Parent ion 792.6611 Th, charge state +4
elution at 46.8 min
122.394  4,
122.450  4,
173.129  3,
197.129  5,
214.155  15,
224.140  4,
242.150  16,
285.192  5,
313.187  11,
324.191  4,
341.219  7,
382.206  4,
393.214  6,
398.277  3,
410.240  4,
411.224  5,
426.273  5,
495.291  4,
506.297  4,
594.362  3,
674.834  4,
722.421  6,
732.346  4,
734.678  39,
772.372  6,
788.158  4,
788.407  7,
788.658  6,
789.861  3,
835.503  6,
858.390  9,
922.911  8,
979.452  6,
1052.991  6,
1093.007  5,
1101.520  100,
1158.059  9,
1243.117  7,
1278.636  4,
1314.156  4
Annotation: 674.834 is y12++, 732.346 is y13++, 789.861 is y14++, 858.390 is y15++, 922.911 is y16++, 979.452 is y17++, 1052.991 is y18++, 1101.520 is y19++, 734.678 is y19+++, 1158.059 is y20++, 772.372 is y20+++, 1243.117 is y22++, 1278.636 is y23++, 1314.156 is y24++, 242.150 is b2, 341.219 is b3, 1093.007 is y19-NH3++, 224.140 is b2-H2O, 324.191 is b3-NH3, 410.240 is b4-H2O, 411.224 is b4-NH3, 594.362 is b6-H2O, 722.421 is b8-H2O, 835.503 is b9-H2O, 214.155 is a2, 788.158 is precursor-H2O++++, 788.407 is precursor-NH3++++, 313.187 is internal-IAAG, 788.658 is precursor-NH3++++ isotope
Likeliest peptide: QLVSIAAGLIPFLEHDDANRALMGSNMQR [secure]
Molecular formula: C136H223N41O42S2
Mass error: +4.3 ppm
Bonds covered: 14 of 28
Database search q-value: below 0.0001
Protein's organism: Akkermansia muciniphila
Observed mass: 3166.615 Da

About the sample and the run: The sample was sourced from Akkermansia muciniphila ATCC BAA-835. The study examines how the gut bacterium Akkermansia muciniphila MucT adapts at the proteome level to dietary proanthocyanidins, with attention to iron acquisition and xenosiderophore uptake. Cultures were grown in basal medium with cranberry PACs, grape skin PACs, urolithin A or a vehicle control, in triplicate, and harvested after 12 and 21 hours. Sample details: strain: MucT (ATCC BAA-835); material: cells; medium: basal medium; treatment: vehicle control; time: 21 h. The proteins were cleaved with trypsin. MS/MS on Orbitrap Exploris 480, fragmentation by HCD.